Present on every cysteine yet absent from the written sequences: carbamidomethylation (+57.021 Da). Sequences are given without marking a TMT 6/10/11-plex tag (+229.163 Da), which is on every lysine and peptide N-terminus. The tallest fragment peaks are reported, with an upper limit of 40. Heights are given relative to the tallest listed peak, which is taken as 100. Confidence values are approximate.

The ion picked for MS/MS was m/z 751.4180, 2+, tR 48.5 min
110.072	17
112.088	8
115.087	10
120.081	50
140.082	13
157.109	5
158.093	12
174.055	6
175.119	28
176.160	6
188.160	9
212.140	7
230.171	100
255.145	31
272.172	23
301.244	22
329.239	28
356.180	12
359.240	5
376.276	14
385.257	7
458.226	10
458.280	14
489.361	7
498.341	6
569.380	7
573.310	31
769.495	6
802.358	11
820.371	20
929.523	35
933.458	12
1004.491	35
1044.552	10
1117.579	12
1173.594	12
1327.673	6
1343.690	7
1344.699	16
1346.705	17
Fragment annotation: 230.171 is whole tag, 929.523 is y8, 1004.491 is b7, 573.310 is b3, 255.145 is y2-NH3, 175.119 is y1, 329.239 is b1, 272.172 is y2, 301.244 is a1, 820.371 is b5, 458.280 is b2, 1117.579 is b8, 933.458 is b6, 1173.594 is y10, 158.093 is y1-NH3, 802.358 is b5-H2O, 1044.552 is y9, 112.088 is imm R-NH3, 385.257 is y3, 569.380 is y5, 769.495 is y7, 498.341 is y4, 157.109 is y1-H2O
Possible sequences:
  VEDCSIALLPR (confidence 99%)
Modified residues: only the fixed ones
Molecular formula: C62[13C]4H113N16[15N]O20S
Mass error: +2.8 ppm
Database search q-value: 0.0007
Precursor neutral mass: 1500.821 Da

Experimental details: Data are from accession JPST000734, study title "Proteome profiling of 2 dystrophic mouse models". The specimen is from Mus musculus. Recorded for this sample: strain: C57BL/6 background; material: tibialis anterior muscle; health: mixed: healthy and Duchenne muscular dystrophy models; time: 80 weeks of age; multiplexed genotypes: wild type, mdx, mdx52 (3 mice each); fraction: IEF fraction 31. The peptides come from proteins digested with trypsin. Instrument = Q Exactive; fragmentation = HCD.